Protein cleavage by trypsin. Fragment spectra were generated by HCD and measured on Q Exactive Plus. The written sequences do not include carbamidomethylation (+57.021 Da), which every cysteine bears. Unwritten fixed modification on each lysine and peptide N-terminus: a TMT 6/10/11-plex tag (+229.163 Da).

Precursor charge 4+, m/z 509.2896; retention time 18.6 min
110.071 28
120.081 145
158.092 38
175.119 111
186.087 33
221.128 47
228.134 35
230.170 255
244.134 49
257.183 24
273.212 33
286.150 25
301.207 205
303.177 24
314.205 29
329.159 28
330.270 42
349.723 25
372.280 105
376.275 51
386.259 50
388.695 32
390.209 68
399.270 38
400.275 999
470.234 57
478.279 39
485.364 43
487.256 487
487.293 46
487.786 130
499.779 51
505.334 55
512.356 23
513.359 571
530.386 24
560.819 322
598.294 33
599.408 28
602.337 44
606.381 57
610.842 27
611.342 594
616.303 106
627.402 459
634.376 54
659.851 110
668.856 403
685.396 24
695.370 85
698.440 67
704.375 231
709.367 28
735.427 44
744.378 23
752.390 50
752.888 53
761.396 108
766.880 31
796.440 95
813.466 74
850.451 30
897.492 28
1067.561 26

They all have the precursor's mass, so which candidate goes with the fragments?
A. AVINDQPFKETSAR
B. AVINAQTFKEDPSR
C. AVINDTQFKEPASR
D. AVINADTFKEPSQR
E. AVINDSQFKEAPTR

AVINADTFKEPSQR, labeled D.

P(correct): 0.99
Assignments: 120.081 [immonium F]; 158.092 [y(1)-NH3+]; 175.119 [y(1)+]; 186.087 [int. NA]; 228.134 [int. IN]; 230.170 [whole tag]; 244.134 [y(4)++]; 273.212 [a(1)+]; 286.150 [y(2)-NH3+]; 301.207 [b(1)+]; 303.177 [y(2)+]; 372.280 [a(2)+]; 390.209 [y(3)+]; 400.275 [b(2)+]; 470.234 [y(4)-NH3+]; 478.279 [y(6)-H2O++]; 485.364 [a(3)+]; 487.256 [y(4)+]; 505.334 [int. FK]; 513.359 [b(3)+]; 560.819 [y(7)++]; 598.294 [y(5)-H2O+]; 599.408 [a(4)+]; 602.337 [y(8)-H2O++]; 606.381 [int. TFK]; 611.342 [y(8)++]; 616.303 [y(5)+]; 627.402 [b(4)+]; 634.376 [int. FKE]; 659.851 [y(9)-H2O++]; 668.856 [y(9)++]; 695.370 [y(10)-H2O++]; 698.440 [b(5)+]; 704.375 [y(10)++]; 735.427 [int. TFKE]; 752.390 [y(11)-H2O++]; 752.888 [y(11)-NH3++]; 761.396 [y(11)++]; 796.440 [b(6)-NH3+]; 813.466 [b(6)+]; 897.492 [b(7)-NH3+]